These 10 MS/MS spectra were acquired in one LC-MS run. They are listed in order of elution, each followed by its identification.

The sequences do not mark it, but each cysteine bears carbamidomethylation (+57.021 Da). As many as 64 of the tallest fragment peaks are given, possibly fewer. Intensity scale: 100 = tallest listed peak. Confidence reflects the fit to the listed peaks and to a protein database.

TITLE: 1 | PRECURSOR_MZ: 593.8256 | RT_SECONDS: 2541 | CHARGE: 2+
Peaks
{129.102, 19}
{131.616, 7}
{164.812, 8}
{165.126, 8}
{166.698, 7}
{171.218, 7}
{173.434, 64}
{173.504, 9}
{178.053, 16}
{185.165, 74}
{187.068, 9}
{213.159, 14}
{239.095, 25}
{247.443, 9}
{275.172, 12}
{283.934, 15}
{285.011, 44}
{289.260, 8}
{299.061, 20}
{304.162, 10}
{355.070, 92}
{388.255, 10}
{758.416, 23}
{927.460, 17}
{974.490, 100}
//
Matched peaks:
275.172: y2
388.255: y3
758.416: y6
974.490: y8
213.159: b2
129.102: y1-H2O
185.165: a2
Proposed peptide: LVSENQQLQK
ID confidence: probable, 90%
Theoretical neutral mass: 1185.6354 Da | Order not fixed by the main ion series: L1-V2, S3-E4, N5-Q7, Q9-K10

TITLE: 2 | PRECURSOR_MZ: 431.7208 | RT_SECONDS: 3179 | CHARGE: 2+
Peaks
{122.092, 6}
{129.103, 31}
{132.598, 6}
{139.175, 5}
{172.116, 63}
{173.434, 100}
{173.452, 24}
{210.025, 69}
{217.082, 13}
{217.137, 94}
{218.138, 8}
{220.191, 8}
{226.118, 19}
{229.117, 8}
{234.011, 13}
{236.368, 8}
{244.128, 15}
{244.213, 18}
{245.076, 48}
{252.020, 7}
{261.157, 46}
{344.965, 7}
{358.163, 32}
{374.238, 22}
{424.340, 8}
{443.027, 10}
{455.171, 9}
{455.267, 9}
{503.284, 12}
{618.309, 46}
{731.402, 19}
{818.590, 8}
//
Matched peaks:
261.157: y2
374.238: y3
503.284: y4
618.309: y5
731.402: y6
129.103: y1-H2O
244.128: y2-NH3
217.137: a2
358.163: int(IDE)
Proposed peptide: MIDELNK
ID confidence: confident, 99%
Theoretical neutral mass: 861.4266 Da | Order not fixed by the main ion series: N6-K7

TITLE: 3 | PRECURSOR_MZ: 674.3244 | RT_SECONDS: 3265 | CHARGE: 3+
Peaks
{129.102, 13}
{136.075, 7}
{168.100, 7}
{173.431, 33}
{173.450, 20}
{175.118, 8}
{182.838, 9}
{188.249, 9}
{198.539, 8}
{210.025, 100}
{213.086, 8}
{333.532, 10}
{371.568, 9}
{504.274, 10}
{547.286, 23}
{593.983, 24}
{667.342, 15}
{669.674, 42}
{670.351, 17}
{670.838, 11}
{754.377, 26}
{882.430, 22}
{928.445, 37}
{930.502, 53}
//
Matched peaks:
175.118: y1
504.274: y4
667.342: y5
754.377: y6
670.351: b6
882.430: b8
136.075: Y immonium
Proposed peptide: LKADQNPDEQQSYSEIR
ID confidence: probable, 90%
Theoretical neutral mass: 2019.9498 Da | Order not fixed by the main ion series: L1-N6, P7-D8, E9-Q11, S14-I16

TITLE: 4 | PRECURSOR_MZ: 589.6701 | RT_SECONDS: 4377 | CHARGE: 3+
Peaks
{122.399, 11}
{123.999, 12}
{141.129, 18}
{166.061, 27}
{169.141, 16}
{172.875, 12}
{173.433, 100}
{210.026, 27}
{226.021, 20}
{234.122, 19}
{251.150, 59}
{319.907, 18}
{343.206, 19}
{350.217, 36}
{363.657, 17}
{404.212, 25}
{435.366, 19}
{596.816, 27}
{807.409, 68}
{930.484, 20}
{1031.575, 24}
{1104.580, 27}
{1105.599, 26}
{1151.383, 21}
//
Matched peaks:
343.206: y3
807.409: y7
404.212: y7 2+
1104.580: y10
251.150: b2
350.217: b3
Proposed peptide: IHVLLSPLSPHTEPAR
ID confidence: probable, 90%
Theoretical neutral mass: 1765.9839 Da | Order not fixed by the main ion series: I1-H2, L4-S6, P7-S9, P10-E13, P14-R16

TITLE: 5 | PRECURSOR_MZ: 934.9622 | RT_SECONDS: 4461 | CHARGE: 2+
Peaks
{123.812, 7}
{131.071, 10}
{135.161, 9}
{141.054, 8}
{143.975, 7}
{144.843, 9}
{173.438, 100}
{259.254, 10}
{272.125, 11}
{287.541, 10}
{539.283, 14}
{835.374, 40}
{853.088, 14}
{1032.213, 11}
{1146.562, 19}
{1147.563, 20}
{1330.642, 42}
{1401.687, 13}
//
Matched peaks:
835.374: y9
1146.562: y12
1330.642: y14
1401.687: y15
272.125: b3
539.283: b6
1147.563: y12 M+1
Proposed peptide: SPSPVAPSPLTPTSSSGDGK
ID confidence: probable, 90%
Theoretical neutral mass: 1867.9163 Da | Order not fixed by the main ion series: S1-S3, P4-V5, P7-S8, P9-T11, P12-K20

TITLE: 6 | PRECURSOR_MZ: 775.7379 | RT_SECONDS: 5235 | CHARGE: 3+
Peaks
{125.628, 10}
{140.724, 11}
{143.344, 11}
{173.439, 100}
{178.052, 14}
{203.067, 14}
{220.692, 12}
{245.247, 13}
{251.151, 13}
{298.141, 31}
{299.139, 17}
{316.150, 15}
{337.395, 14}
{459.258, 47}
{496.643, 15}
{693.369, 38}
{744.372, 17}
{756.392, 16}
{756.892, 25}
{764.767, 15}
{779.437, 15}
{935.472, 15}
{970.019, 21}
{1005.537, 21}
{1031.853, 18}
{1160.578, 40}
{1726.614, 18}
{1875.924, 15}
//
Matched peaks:
459.258: y5
693.369: y7
935.472: y9
1160.578: y11
756.392: y14 2+
970.019: y18 2+
1005.537: y19 2+
203.067: b2
316.150: b3
298.141: b3-H2O
251.151: int(IH)
756.892: y14 2+ M+1
Proposed peptide: DSLASNIIHLTPQNQPHPSAGK
ID confidence: probable, 90%
Theoretical neutral mass: 2324.1873 Da | Order not fixed by the main ion series: D1-S2, S5-I8, H9-T11, P12-Q13, N14-Q15, P16-H17, P18-K22

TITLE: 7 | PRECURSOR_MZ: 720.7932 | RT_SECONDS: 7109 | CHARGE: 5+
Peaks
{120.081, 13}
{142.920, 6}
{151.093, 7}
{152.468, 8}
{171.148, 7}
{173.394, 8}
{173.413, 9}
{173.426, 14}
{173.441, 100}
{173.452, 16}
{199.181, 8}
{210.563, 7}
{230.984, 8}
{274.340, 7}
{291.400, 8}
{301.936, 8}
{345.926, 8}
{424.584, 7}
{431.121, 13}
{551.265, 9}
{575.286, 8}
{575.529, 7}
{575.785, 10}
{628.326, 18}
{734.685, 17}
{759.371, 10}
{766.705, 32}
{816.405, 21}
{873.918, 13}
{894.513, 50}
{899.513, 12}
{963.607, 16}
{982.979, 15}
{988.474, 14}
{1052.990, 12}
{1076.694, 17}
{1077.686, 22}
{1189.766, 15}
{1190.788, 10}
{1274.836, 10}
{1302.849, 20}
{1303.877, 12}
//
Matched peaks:
628.326: y5
759.371: y12 2+
816.405: y14 2+
873.918: y15 2+
988.474: y18 2+
766.705: y21 3+
963.607: b8
1076.694: b9
1189.766: b10
1302.849: b11
199.181: a2
Proposed peptide: LLQLRPELLLLPPQSAADGGPCRPELHPMQPR
ID confidence: probable, 90%
Theoretical neutral mass: 3598.9228 Da | Order not fixed by the main ion series: L1-L8, P12-Q14, S15-A17, P21-H27, P28-R32

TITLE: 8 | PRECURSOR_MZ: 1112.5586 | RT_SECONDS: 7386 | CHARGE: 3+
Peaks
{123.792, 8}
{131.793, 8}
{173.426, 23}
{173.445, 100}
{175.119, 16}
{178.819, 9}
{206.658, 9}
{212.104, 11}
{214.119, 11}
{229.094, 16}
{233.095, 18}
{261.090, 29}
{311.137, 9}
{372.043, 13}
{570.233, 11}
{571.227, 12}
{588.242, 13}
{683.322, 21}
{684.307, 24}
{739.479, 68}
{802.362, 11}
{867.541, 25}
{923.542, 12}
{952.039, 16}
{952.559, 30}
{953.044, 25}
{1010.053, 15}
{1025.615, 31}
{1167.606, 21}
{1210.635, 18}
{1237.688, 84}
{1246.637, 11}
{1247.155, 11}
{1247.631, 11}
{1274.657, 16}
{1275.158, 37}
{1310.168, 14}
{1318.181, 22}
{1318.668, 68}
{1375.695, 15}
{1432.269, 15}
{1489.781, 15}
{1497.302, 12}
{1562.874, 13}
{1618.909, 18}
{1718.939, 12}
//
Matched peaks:
175.119: y1
739.479: y6
867.541: y7
1025.615: y9
1237.688: y11
1618.909: y15
923.542: y17 2+
952.039: y18 2+
1210.635: y23 2+
1274.657: y25 2+
1318.181: y26 2+
261.090: b2
588.242: b5
570.233: b5-H2O
571.227: b5-NH3
683.322: b6-H2O
684.307: b6-NH3
233.095: a2
212.104: int(PN)
214.119: int(VN)
229.094: int(NN)
1275.158: y25 2+ M+1
Proposed peptide: EMVNNLSGASGEEDGKVGPNLPDSAQPLQLLR
ID confidence: probable, 90%
Theoretical neutral mass: 3334.6463 Da | Order not fixed by the main ion series: E1-M2, V3-N5, G8-A9, S10-D14, K16-V17, G18-L21, P22-D23, S24-A25, P27-L31

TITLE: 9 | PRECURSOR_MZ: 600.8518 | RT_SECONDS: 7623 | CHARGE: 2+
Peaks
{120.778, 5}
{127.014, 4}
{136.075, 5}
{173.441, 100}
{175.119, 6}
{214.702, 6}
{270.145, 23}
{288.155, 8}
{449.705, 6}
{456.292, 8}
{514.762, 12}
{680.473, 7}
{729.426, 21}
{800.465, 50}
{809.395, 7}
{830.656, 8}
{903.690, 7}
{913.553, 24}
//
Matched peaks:
175.119: y1
729.426: y6
800.465: y7
913.553: y8
288.155: b3
270.145: b3-H2O
Proposed peptide: SSLLAEIQALR
ID confidence: probable, 90%
Theoretical neutral mass: 1199.6874 Da | Order not fixed by the main ion series: S1-L3, E6-L10

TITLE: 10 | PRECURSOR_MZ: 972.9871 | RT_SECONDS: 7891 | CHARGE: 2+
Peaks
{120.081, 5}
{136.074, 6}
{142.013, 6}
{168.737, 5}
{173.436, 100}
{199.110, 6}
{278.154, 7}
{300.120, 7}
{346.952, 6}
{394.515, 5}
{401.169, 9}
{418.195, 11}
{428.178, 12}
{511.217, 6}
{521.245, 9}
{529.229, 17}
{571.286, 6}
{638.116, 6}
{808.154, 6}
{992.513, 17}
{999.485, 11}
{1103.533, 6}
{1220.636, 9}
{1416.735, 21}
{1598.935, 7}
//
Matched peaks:
278.154: y2
521.245: y4
992.513: y9
1220.636: y11
1416.735: y13
199.110: b2
401.169: b4
529.229: b5
511.217: b5-H2O
300.120: int(PSD)
428.178: int(PSDQ)
Proposed peptide: TPSDQPVDIGTSLIQDMK
ID confidence: probable, 90%
Theoretical neutral mass: 1943.9510 Da | Order not fixed by the main ion series: T1-P2, S3-D4, P6-V7, D8-I9, G10-I14, Q15-D16, M17-K18

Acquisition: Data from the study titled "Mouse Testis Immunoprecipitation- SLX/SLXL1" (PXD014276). The sample under study is from Mus musculus. Experimental condition: material: testis lysate; treatment: SLX/SLXL1 antibody immunoprecipitation. Proteins were subjected to digestion with trypsin. Which fragmentation method? HCD.